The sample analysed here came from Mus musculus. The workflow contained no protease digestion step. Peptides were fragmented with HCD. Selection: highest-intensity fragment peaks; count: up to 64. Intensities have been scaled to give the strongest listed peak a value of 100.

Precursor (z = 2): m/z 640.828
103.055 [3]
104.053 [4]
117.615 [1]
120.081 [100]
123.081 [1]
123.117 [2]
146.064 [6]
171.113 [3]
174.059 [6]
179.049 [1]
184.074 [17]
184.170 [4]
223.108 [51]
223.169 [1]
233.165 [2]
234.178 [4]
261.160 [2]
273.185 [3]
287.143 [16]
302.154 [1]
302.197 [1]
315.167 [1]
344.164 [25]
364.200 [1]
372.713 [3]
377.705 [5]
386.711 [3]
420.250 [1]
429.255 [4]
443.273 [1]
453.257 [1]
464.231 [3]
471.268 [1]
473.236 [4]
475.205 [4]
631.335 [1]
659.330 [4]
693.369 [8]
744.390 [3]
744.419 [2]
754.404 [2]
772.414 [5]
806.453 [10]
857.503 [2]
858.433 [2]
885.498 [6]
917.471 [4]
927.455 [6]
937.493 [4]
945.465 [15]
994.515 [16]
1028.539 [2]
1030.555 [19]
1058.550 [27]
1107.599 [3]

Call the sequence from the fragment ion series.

For the precursor at m/z 640.828 in charge state 2+, the neutral mass is 1279.641 Da.

For the y series, read from the C-terminus and start from water plus a proton (19.018):
y2 223.108: +204.090 = possibly F + G
y? 693.369: +470.261 = a stretch of undetermined residues
y? 806.453: +113.084 = L/I
y? 937.493: +131.040 = M
y? 994.515: +57.022 = G
y? 1107.599: +113.084 = L/I
Step from the final y ion to the whole peptide (MH+): 173.05 = M with the terminal +42.01

The b ions, taken from the N-terminus, build up from a proton (1.007):
b1 174.059: +173.052 = M with the terminal +42.01
b2 287.143: +113.084 = L/I
b3 344.164: +57.021 = G
b4 475.205: +131.041 = M
b6 744.390: +269.185 = possibly L/I + R
b7 858.433: +114.043 = N
b8 945.465: +87.032 = S
b9 1058.550: +113.085 = L/I
(MH+ - H2O) less the final b ion: 204.09 = possibly F + G

Across the two ladders, b 744.390 to the complement of y 693.369: 156.10 = R

Result: [+42.0106]-MLGMLRNSL<204.090>, incomplete where a mass is shown. Mass does not tell L from I, so L stands for either.

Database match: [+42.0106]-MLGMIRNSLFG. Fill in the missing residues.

The gap of 204.090 is FG, calculated 204.090.
The whole peptide comes to 1279.642 Da, against 1279.641 measured.

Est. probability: 99%
Assigned peaks:
* 120.081 = imm. F
* 223.108 = y2
* 1058.550 = b9
* 344.164 = b3
* 1030.555 = a9
* 994.515 = y9
* 287.143 = b2
* 945.465 = b8
* 806.453 = y7
* 693.369 = y6
* 174.059 = b1
* 927.455 = b8-H2O
* 146.064 = a1
* 104.053 = imm. M
* 917.471 = a8
* 937.493 = y8
* 473.236 = b8^2
* 475.205 = b4
* 171.113 = int. LG
* 1107.599 = y10
* 464.231 = b8-H2O^2
* 744.390 = b6
* 858.433 = b7
* 233.165 = int. LF-CO
* 261.160 = int. LF
* 471.268 = int. IRNS
* 315.167 = int. NSL
* 302.154 = int. LGM